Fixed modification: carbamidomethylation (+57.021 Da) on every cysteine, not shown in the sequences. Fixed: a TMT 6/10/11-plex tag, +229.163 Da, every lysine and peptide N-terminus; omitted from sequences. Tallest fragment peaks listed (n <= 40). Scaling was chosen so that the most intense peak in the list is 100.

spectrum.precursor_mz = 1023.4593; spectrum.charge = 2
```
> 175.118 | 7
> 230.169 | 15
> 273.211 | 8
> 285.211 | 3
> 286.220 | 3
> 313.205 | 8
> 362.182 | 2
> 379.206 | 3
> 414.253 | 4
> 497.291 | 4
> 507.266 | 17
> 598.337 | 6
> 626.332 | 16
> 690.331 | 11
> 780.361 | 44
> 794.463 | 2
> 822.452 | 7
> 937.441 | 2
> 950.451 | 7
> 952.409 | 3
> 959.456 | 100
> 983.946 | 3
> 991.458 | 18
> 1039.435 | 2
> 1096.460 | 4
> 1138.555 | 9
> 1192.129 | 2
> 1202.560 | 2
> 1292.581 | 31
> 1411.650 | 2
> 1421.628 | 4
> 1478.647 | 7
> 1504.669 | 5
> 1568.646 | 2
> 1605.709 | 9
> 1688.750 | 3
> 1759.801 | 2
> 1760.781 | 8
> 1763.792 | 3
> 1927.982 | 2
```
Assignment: M[Oxidation]TM[Oxidation]EPVGSGDGSEGAGFR [confident, 99%]
Modifications: oxidation on M1 and oxidation on M3
Calculated monoisotopic mass: 2044.9033 Da
Error: +0.4 ppm
Bonds covered: 10 of 17
From protein: Radial spoke protein 10 (CHLRE_16g690450v5, A0A2K3CU78)
Position in protein: 596-613
Species: Chlamydomonas reinhardtii
Order not shown by the fragments: M1-T2, P5-V6, G9-D10, G11-E13, G14-A15, G16-F17
Ion assignments:
780.361 → y(8)
1292.581 → y(14)
991.458 → parent-CH4SO++
507.266 → y(5)
230.169 → whole tag
690.331 → b(4)-CH4SO
1605.709 → y(17)-CH4SO
175.118 → y(1)
950.451 → b(6)
1504.669 → y(16)-CH4SO
1421.628 → y(15)
414.253 → b(2)-CH4SO
1096.460 → y(12)
952.409 → y(10)
379.206 → y(3)
1568.646 → y(16)
362.182 → y(3)-NH3
1039.435 → y(11)

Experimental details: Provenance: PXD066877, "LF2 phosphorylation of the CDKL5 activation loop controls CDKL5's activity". The sample originates from Chlamydomonas reinhardtii. Recorded for this sample: method: TMT 6-plex, Q Exactive Plus. The proteins underwent trypsin digestion. The spectra were recorded with HCD fragmentation.